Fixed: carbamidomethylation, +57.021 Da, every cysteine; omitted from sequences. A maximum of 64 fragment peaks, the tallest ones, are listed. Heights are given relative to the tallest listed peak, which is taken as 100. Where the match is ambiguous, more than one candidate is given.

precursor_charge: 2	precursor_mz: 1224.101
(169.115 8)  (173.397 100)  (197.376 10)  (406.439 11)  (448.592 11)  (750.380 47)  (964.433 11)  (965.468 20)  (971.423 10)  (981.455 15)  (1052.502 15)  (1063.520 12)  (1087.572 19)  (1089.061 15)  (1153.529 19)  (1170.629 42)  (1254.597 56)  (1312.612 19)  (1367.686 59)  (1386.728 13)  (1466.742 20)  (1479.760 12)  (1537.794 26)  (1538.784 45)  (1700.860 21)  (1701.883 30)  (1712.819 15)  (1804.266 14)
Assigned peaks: 750.380 y6; 965.468 y8 +SQ; 1052.502 y9 +S; 1254.597 y11 +TT; 1367.686 y12 +I; 1466.742 y13 +V; 1537.794 y14 +A; 1700.860 y15 +Y; 981.455 b9; 964.433 b9-17
ID: STTTNELYAVITTSSQPSEVYR
Confidence: high
Elemental formula: C105H167N27O40; Monoisotopic mass: 2446.1864 Da; Bonds covered: 8 of 21; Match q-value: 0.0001; Protein: Prolyl tripeptidyl peptidase (ptpA3, A0A0D8FQ80); Residues: 353-374; Residues whose order the peaks leave open: S1-L7, S15-Q16, P17-R22

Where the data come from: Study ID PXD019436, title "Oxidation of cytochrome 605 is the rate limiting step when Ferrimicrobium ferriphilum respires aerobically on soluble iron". This sample is of Ferrimicrobium acidiphilum DSM 19497 origin. The proteins were cleaved with trypsin. Run on Orbitrap Fusion, fragmented with HCD.